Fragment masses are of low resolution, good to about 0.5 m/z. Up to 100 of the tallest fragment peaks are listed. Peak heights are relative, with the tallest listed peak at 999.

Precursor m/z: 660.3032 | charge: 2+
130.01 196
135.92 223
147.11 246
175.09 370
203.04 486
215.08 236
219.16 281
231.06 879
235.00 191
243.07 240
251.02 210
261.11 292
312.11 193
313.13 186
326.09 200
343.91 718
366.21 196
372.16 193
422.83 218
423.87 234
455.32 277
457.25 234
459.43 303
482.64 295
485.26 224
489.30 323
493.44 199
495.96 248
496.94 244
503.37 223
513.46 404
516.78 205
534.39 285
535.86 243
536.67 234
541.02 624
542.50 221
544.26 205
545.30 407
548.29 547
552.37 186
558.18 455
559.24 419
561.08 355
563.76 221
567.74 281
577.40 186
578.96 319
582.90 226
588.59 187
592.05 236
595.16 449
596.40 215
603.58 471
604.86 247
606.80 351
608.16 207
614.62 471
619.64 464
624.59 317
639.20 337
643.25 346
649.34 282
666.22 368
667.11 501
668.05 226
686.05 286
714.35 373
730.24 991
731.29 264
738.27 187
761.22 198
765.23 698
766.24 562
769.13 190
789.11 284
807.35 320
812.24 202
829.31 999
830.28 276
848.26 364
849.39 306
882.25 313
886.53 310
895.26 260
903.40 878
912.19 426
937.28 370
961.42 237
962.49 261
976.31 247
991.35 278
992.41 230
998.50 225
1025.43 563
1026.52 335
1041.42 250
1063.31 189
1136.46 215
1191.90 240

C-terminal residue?
Arginine (R).

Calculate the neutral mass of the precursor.
Neutral mass: 1318.592 Da; formula: (m/z − 1.00728) × 2.

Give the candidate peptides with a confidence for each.
TELM[Oxidation]VSM[Oxidation]GYTR [99%]

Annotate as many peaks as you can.
y(1) +R at 175.09 | y(5) at 643.25 | y(6) +S at 730.24 | y(7) +V at 829.31 | y(8) +M[Oxidation] at 976.31 | y(9)^2 +L at 545.30 | b(2) +TE at 231.06 | b(3)-H2O at 326.09 | a(2) at 203.04 | immonium Y at 135.92 | y(6) iso1 at 731.29 | y(7) iso1 at 830.28

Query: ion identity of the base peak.
The peak at m/z 829.31 is the ion y(7), which here means the last 7 residues (VSMGYTR), charge 1+.